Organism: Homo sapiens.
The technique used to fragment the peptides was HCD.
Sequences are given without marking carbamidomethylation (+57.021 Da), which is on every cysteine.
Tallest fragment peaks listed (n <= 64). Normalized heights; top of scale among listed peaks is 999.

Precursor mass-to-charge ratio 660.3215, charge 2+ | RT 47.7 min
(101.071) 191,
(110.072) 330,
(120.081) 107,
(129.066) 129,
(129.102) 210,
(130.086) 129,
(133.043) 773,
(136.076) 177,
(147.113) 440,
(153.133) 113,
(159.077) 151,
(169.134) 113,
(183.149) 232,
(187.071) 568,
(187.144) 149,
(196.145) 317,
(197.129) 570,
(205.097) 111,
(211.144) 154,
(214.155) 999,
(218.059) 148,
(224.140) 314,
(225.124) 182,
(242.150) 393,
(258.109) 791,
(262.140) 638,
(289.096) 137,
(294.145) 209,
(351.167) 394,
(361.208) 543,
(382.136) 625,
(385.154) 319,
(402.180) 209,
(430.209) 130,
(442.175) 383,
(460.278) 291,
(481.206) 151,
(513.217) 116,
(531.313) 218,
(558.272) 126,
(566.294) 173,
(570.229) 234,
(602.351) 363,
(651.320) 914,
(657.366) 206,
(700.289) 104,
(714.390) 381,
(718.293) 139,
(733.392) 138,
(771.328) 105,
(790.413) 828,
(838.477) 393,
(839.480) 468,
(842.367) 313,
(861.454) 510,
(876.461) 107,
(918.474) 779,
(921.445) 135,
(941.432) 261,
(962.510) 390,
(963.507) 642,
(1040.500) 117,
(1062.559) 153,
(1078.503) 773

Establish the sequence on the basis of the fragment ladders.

Precursor neutral mass is 1318.628 Da (m/z 660.3215, charge state 2+).

y series | from C-terminus | start H2O + H+ (19.018):
y1 147.113: +128.095 = K
y2 262.140: +115.027 = D
y3 361.208: +99.068 = V
y4 460.278: +99.070 = V
y5 531.313: +71.035 = A
y6 602.351: +71.038 = A
y7 733.392: +131.041 = M
y8 790.413: +57.021 = G
y9 861.454: +71.041 = A
y10 918.474: +57.020 = G
y11 1078.503: +160.029 = C(+57.02)
Step from the last y ion to MH+: 241.13 = possibly L/I + Q (order not shown)

b ladder (N-terminus first), start = proton (1.007):
b2 242.150: +241.143 = possibly L/I + Q (order not shown)
b3 402.180: +160.030 = C(+57.02)

Partial sequence: [241.143 Da]CGAGMAAVVDK.

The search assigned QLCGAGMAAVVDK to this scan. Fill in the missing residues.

QL accounts for the 241.143 gap (calc. 241.143).
The peptide's calculated mass is 1318.637 Da.

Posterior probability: 90%
Peak labels: 214.155 = a2 | 651.320 = precursor-H2O++ | 790.413 = y8 | 918.474 = y10 | 133.043 = immonium C(cam) | 1078.503 = y11 | 262.140 = y2 | 361.208 = y3 | 861.454 = y9 | 147.113 = y1 | 242.150 = b2 | 442.175 = b4-NH3 | 602.351 = y6 | 385.154 = b3-NH3 | 224.140 = b2-H2O | 842.367 = b9-H2O | 460.278 = y4 | 941.432 = b10-H2O | 570.229 = b6-NH3 | 531.313 = y5 | 129.102 = y1-H2O | 402.180 = b3 | 101.071 = a1 | 225.124 = b2-NH3 | 218.059 = int. CG | 733.392 = y7 | 289.096 = int. CGA | 130.086 = y1-NH3 | 129.066 = int. GA | 1040.500 = b11-H2O | 513.217 = b5-NH3 | 771.328 = b8-H2O | 700.289 = b7-H2O